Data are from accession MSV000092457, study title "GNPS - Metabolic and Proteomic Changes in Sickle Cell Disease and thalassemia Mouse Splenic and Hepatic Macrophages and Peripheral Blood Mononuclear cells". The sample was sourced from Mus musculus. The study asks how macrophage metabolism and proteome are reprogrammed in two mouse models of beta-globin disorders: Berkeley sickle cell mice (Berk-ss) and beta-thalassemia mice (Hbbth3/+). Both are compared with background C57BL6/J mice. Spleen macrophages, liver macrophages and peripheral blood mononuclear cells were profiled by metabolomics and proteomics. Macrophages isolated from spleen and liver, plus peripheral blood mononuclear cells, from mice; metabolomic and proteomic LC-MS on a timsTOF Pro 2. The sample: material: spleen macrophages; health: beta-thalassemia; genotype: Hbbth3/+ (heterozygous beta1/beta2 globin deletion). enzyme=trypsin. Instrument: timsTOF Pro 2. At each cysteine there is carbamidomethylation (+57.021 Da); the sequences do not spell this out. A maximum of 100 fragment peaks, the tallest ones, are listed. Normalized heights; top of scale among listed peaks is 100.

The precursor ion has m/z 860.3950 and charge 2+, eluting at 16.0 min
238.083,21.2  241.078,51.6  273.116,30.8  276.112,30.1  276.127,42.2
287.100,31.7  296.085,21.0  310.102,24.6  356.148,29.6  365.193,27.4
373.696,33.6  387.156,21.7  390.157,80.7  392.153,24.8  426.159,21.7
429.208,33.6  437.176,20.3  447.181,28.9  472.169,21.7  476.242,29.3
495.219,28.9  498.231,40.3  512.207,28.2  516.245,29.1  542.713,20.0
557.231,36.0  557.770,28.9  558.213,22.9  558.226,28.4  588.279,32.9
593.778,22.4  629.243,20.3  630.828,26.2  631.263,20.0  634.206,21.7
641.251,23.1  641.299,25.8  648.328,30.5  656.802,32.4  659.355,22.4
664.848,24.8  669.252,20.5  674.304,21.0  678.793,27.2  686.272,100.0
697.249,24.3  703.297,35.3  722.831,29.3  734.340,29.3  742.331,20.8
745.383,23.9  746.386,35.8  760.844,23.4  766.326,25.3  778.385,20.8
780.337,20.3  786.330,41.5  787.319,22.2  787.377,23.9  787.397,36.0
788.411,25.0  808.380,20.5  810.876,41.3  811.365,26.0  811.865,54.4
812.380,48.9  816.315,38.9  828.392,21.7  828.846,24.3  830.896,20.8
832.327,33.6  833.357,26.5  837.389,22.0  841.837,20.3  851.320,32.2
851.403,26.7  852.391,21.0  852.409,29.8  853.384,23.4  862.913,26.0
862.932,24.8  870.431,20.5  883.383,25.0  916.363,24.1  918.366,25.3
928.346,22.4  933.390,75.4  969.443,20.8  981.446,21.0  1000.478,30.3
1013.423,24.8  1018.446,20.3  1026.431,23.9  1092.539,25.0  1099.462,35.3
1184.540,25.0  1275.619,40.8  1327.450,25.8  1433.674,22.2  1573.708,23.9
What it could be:
1) GQGSVSASITEGQQNEQ (99%)
Modifications: none; Monoisotopic mass: 1718.7707 Da; Explained intensity: 24%; Organism: Mus musculus; Observed mass: 1718.775 Da; Residues whose order the peaks leave open: G1-V5, A7-S8, G12-Q14, N15-E16
Peak annotations: y6-NH3+ (686.272), y3+ (390.157), y8+ (933.390), b6-H2O+ (498.231), b9+ (787.397), y6+ (703.297), b5+ (429.208), y7+ (832.327), QGS internal (273.116), b11-NH3+ (1000.478), b6+ (516.245), precursor-H2O++ (851.403), b13-H2O+ (1184.540), y8-NH3+ (916.363), b16+ (1573.708), b8+ (674.304), b10-H2O+ (870.431), y5-NH3+ (629.243)